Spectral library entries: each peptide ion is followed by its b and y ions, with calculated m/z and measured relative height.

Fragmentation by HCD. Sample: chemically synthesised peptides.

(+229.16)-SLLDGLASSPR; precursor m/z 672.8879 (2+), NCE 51
[175.119,48] "y1";
[272.172,39] "y2";
[317.202,100] "b1";
[359.204,10] "y3";
[430.286,70] "b2";
[446.236,6] "y4";
[517.273,6] "y5";
[543.370,30] "b3";
[630.357,3] "y6";
[658.397,73] "b4";
[687.378,39] "y7";
[715.419,92] "b5";
[802.405,4] "y8";
[828.503,11] "b6";
[899.540,4] "b7";
[915.489,1] "y9"

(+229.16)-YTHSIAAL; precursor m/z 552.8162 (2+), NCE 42
[132.102,7] "y1";
[203.139,6] "y2";
[359.690,100] "b4²⁺";
[393.234,41] "b1";
[416.232,5] "b5²⁺";
[451.750,4] "b6²⁺";
[494.281,37] "b2";
[631.340,12] "b3";
[718.372,11] "b4"

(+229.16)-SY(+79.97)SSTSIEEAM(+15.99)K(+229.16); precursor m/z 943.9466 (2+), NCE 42
[317.202,66] "b1";
[376.276,100] "y1";
[523.311,5] "y2";
[560.232,24] "b2";
[594.348,6] "y3";
[647.264,25] "b3";
[734.296,16] "b4";
[835.344,11] "b5";
[922.376,15] "b6";
[1035.460,10] "b7";
[1164.502,34] "b8";
[1293.545,22] "b9";
[1364.582,10] "b10"

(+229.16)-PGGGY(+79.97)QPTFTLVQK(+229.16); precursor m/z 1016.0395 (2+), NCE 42
[376.276,100] "y1";
[384.244,36] "b2";
[441.266,24] "b3";
[498.287,44] "b4";
[504.334,66] "y2";
[603.403,42] "y3";
[716.487,23] "y4";
[741.317,42] "b5";
[817.534,19] "y5";
[869.376,78] "b6";
[964.603,7] "y6";
[1067.476,6] "b8";
[1162.703,23] "y8"

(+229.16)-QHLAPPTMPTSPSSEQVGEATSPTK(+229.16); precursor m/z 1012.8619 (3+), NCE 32
[287.692,1] "y3²⁺";
[340.208,3] "b4²⁺";
[358.229,5] "b1";
[376.276,10] "y1";
[388.734,2] "b5²⁺";
[477.323,2] "y2";
[487.785,4] "b7²⁺";
[495.288,10] "b2";
[553.305,5] "b8²⁺";
[574.376,45] "y3";
[608.372,25] "b3";
[661.408,25] "y4";
[679.409,100] "b4";
[695.871,2] "b11²⁺";
[762.456,23] "y5";
[776.462,3] "b5";
[787.914,2] "b13²⁺";
[823.925,7] "y14²⁺";
[833.493,21] "y6";
[895.951,4] "b15²⁺";
[959.980,9] "b16²⁺";
[962.536,6] "y7";
[966.492,3] "y17²⁺";
[974.562,5] "b7";
[1009.514,5] "b17²⁺";
[1019.557,41] "y8";
[1102.546,3] "b19²⁺";
[1105.603,17] "b8";
[1118.625,11] "y9";
[1179.589,8] "y21²⁺";
[1246.684,3] "y10";
[1303.703,2] "b10";
[1375.727,2] "y11";
[1390.735,3] "b11";
[1646.844,2] "y14"

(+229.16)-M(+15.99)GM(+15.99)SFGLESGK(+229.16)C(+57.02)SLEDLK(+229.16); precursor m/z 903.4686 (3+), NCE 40
[376.276,56] "y1";
[377.206,5] "b1";
[434.227,3] "b2";
[489.360,100] "y2";
[604.387,23] "y3";
[725.921,5] "y8²⁺";
[733.429,18] "y4";
[754.431,12] "y9²⁺";
[797.947,16] "y10²⁺";
[846.513,13] "y5";
[862.469,8] "y11²⁺";
[919.011,4] "y12²⁺";
[933.545,18] "y6";
[947.521,8] "y13²⁺";
[1021.056,14] "y14²⁺";
[1064.572,7] "y15²⁺";
[1093.576,17] "y7";
[1594.887,3] "y10";
[1723.930,2] "y11";
[1862.885,2] "b13"

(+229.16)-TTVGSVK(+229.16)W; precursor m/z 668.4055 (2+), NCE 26
[331.218,31] "b1";
[432.266,24] "b2";
[531.334,42] "b3";
[562.355,24] "y2";
[566.361,100] "b7²⁺";
[588.355,11] "b4";
[661.423,13] "y3";
[675.387,13] "b5";
[748.456,13] "y4";
[774.456,19] "b6";
[805.477,67] "y5";
[904.545,31] "y6";
[1005.593,42] "y7"

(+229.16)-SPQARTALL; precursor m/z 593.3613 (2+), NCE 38
[132.102,7] "y1";
[245.186,21] "y2";
[287.190,7] "y5²⁺";
[317.202,100] "b1";
[385.230,43] "b5²⁺";
[417.271,1] "y4";
[435.264,10] "y8²⁺";
[435.753,14] "b6²⁺";
[471.272,30] "b7²⁺";
[527.814,46] "b8²⁺";
[542.314,29] "b3";
[573.372,4] "y5";
[613.351,17] "b4";
[644.409,6] "y6";
[772.468,3] "y7";
[869.520,66] "y8";
[941.537,2] "b7"

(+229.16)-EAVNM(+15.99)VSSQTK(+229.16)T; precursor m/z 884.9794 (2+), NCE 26
[359.213,41] "b1";
[430.250,32] "b2";
[477.323,20] "y2";
[529.318,52] "b3";
[578.371,24] "y3";
[643.361,26] "b4";
[706.430,11] "y4";
[790.397,29] "b5";
[793.462,71] "y5";
[825.450,100] "b11²⁺";
[880.494,80] "y6";
[889.465,46] "b6";
[976.497,14] "b7";
[979.562,30] "y7";
[1126.598,20] "y8";
[1191.588,14] "b9";
[1240.641,39] "y9";
[1339.709,13] "y10";
[1410.746,20] "y11"

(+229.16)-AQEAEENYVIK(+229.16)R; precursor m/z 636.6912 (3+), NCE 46
[175.119,100] "y1";
[266.692,8] "y2²⁺";
[301.207,51] "b1";
[323.234,3] "y3²⁺";
[372.768,3] "y4²⁺";
[429.266,53] "b2";
[454.300,5] "y5²⁺";
[511.321,10] "y6²⁺";
[532.377,13] "y2";
[558.308,96] "b3";
[575.843,6] "y7²⁺";
[629.346,62] "b4";
[645.461,10] "y3";
[675.883,6] "y9²⁺";
[744.529,10] "y4";
[758.388,76] "b5";
[804.433,3] "y11²⁺";
[867.477,6] "b11²⁺";
[887.431,44] "b6";
[907.593,8] "y5";
[1001.474,47] "b7";
[1021.636,8] "y6";
[1150.678,10] "y7";
[1164.537,10] "b8";
[1263.605,3] "b9";
[1279.721,7] "y8";
[1350.758,8] "y9";
[1479.800,5] "y10"

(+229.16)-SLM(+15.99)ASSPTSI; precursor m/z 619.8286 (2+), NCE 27
[132.102,3] "y1";
[219.134,26] "y2";
[320.182,2] "y3";
[417.234,44] "y4";
[430.286,2] "b2";
[504.266,7] "y5";
[577.322,6] "b3";
[648.359,11] "b4";
[735.391,24] "b5";
[822.423,100] "b6";
[1020.523,17] "b8";
[1107.555,4] "b9"

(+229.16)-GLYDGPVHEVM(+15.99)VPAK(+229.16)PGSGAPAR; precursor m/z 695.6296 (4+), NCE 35
[175.119,18] "y1";
[287.192,5] "b1";
[343.209,5] "y3";
[400.276,10] "b2";
[471.267,2] "y5";
[534.787,36] "b8²⁺";
[563.339,9] "b3";
[570.838,4] "y10²⁺";
[599.309,46] "b9²⁺";
[615.321,4] "y7";
[617.003,8] "y16³⁺";
[619.364,100] "y11²⁺";
[648.843,15] "b10²⁺";
[668.899,17] "y12²⁺";
[678.366,66] "b4";
[690.048,3] "b15³⁺";
[701.384,5] "y19³⁺";
[712.374,41] "y8";
[722.361,14] "b11²⁺";
[735.387,57] "b5";
[742.416,14] "y13²⁺";
[771.895,4] "b12²⁺";
[791.951,13] "y14²⁺";
[832.440,11] "b6";
[856.472,13] "y15²⁺";
[925.001,3] "y16²⁺";
[931.509,65] "b7";
[1068.568,3] "b8";
[1140.669,2] "y10";
[1237.721,23] "y11";
[1336.790,3] "y12"

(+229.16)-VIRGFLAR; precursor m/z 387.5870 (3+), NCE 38
[175.119,100] "y1";
[180.124,1] "y3²⁺";
[246.156,35] "y2";
[253.658,1] "y4²⁺";
[299.716,19] "b3²⁺";
[328.226,13] "b4²⁺";
[329.239,92] "b1";
[359.240,50] "y3";
[401.760,36] "b5²⁺";
[416.761,23] "y7²⁺";
[442.323,32] "b2";
[458.303,25] "b6²⁺";
[493.821,13] "b7²⁺";
[506.309,18] "y4";
[563.330,61] "y5";
[802.514,5] "b5";
[832.515,2] "y7";
[915.598,2] "b6"